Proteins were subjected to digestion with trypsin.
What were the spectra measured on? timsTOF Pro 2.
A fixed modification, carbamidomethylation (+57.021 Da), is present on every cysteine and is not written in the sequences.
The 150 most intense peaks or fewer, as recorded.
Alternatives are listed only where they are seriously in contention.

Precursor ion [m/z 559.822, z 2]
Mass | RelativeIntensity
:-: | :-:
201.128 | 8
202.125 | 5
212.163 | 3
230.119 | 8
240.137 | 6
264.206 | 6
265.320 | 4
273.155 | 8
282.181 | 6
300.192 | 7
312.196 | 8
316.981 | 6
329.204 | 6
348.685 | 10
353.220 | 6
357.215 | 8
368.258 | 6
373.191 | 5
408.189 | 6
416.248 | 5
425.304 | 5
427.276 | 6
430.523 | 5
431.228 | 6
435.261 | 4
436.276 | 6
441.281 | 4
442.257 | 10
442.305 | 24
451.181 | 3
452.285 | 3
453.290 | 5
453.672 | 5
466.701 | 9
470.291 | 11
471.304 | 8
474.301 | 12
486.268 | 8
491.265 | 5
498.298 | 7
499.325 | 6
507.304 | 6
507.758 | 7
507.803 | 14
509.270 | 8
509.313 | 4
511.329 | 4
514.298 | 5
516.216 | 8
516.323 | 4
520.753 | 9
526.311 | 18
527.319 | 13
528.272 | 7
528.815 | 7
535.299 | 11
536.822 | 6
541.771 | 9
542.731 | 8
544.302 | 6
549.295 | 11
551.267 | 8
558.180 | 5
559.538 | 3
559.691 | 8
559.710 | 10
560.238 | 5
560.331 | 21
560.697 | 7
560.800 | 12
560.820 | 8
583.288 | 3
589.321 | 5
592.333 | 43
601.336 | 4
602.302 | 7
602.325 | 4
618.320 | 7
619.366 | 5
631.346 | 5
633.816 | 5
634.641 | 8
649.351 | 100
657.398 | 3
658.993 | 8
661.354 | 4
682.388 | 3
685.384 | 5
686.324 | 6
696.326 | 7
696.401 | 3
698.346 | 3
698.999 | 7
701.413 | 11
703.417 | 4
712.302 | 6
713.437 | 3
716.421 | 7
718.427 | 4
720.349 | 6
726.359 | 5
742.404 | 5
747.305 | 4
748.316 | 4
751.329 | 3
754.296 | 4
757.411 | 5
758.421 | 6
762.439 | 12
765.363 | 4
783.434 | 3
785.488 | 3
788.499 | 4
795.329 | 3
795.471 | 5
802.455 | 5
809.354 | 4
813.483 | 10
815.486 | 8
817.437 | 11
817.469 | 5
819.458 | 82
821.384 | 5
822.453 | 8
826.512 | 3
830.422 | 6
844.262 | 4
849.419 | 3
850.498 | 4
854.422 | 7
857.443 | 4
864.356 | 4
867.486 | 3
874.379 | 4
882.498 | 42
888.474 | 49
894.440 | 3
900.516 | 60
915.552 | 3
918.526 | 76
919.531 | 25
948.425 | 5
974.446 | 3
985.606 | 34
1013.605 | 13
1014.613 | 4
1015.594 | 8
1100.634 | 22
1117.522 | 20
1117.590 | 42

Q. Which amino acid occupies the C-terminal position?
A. It is serine (S).

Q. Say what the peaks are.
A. y6 = 592.333 | y7 +G = 649.351 | y8 +L = 762.439 | y9 +G = 819.458 | y10 +V = 918.526 | b3 +SLV = 300.192 | b4 +G = 357.215 | b5 +L = 470.291 | b8 +GGT = 685.384 | b9 +K = 813.483 | b10 +S = 900.516 | b11 +I = 1013.605 | b11++ = 507.304 | y4-H2O = 416.248 | y7-H2O = 631.346 | y11-NH3++ = 507.803 | b3-H2O = 282.181 | b5-H2O = 452.285 | b6-H2O = 509.313 | b9-H2O = 795.471 | b10-H2O = 882.498 | b11-H2O++ = 498.298 | a5 = 442.305 | a8 = 657.398 | a9 = 785.488 | a11 = 985.606 | y10 M+1 = 919.531 | b11 M+1 = 1014.613

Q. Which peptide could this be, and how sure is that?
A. SLVGLGGTKSIS
Estimated confidence: confident

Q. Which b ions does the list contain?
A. b3, b4, b5, b8, b9, b10 and b11.

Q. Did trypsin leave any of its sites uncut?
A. 1, located after K9.

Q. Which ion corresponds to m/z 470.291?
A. Ion: b5. m/z: 470.291. Corresponds to the first 5 residues (SLVGL), charge 1+.